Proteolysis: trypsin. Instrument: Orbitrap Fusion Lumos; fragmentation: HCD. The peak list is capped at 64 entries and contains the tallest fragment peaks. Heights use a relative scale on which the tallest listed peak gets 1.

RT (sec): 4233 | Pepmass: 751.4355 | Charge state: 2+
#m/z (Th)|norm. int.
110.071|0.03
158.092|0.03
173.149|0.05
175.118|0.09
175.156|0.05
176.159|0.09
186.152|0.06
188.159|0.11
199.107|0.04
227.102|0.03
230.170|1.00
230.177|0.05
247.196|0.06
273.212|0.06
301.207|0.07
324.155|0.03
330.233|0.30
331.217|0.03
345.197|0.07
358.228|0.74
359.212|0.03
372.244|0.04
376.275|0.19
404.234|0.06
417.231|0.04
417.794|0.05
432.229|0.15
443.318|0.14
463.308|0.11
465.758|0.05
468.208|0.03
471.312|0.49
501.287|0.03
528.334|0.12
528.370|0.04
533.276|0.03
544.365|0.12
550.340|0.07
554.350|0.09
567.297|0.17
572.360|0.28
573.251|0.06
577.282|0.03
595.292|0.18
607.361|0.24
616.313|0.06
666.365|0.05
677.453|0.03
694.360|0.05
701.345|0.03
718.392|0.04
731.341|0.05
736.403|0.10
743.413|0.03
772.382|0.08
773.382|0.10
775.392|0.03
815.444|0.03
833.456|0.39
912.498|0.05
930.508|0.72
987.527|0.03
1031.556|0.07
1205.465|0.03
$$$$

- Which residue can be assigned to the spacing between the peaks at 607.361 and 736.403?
  The step is 129.042; glutamate (E) has residue mass 129.043 and matches it.

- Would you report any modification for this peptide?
  The answer is yes: a TMT 6/10/11-plex tag on the N-terminus and a TMT 6/10/11-plex tag on K10.

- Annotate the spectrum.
  y1+ +K[TMT6plex] 376.275 | y2+ +S 463.308 | y3+ +S 550.340 | y4+ +G 607.361 | y5+ +E 736.403 | y6+ +P 833.456 | y6++ 417.231 | y7+ +P 930.508 | y7++ 465.758 | y8+ +T 1031.556 | b1+ +[TMT6plex]-Q 358.228 | b2+ +L 471.312 | b3+ +T 572.360 | y5-H2O+ 718.392 | y6-H2O+ 815.444 | y7-H2O+ 912.498 | b3-H2O+ 554.350 | a1+ 330.233 | a2+ 443.318 | a3+ 544.365 | internal TP 199.107 | internal PE 227.102 | internal PPE 324.155 | internal PPEGS 468.208 | intact tag 230.170

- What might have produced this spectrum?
  [TMT6plex]-QLTPPEGSSK[TMT6plex]
Probability correct: 99%

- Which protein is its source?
  Eukaryotic translation initiation factor 3 subunit C (EIF3C, A0A0B8RZL4), residues 522 to 531.

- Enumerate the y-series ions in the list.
  y1, y2, y3, y4, y5, y6, y7 and y8.

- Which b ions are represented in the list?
  b1, b2 and b3.